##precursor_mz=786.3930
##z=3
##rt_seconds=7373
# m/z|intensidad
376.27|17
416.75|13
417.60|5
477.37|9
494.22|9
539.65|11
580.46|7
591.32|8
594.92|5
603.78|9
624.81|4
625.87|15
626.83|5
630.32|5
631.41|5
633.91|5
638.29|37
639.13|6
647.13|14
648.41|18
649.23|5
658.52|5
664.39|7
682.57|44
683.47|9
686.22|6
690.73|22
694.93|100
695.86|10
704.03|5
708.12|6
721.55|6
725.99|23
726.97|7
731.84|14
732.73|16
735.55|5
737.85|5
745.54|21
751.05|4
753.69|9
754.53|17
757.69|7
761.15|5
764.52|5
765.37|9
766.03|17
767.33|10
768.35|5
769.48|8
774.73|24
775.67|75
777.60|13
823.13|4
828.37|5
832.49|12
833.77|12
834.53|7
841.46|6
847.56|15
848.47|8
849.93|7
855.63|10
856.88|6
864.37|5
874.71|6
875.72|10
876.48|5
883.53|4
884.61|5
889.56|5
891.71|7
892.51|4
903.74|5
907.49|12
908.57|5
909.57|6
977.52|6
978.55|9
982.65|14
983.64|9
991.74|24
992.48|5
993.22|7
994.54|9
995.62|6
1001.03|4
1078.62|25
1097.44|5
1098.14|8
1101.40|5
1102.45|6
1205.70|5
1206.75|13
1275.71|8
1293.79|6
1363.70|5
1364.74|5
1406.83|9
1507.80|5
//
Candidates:
* [+229.1629]-SC[+57.0215]AAAGTEC[+57.0215]LISGW[+15.9949]GNTK[+229.1629] [75%]
* another sequence or form [25%]
Explained peaks:
y1+ 376.27
y2+ 477.37
b10++ 625.87
y4-NH3+ 631.41
y4+ 648.41
y4+ 13C 649.23
b11++ 682.57
y10++ 690.73
b12++ 725.99
b13-H2O++ 745.54
b13++ 754.53
y5-H2O+ 832.49
b14++ 855.63
y6-H2O+ 889.56
y6+ 907.49
y6+ 13C 908.57
b17-H2O++ 982.65
b17++ 991.74
y7+ 994.54
y7+ 13C 995.62
b11+ 1363.70
b11+ 13C 1364.74
b13+ 1507.80

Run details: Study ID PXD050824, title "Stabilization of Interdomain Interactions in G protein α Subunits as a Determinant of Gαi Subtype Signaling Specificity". The sample was obtained from Homo sapiens. Protease for the digest: trypsin. Peptides were fragmented with CID and the spectra were recorded on Orbitrap Fusion. Fragment m/z values are accurate only to about 0.5.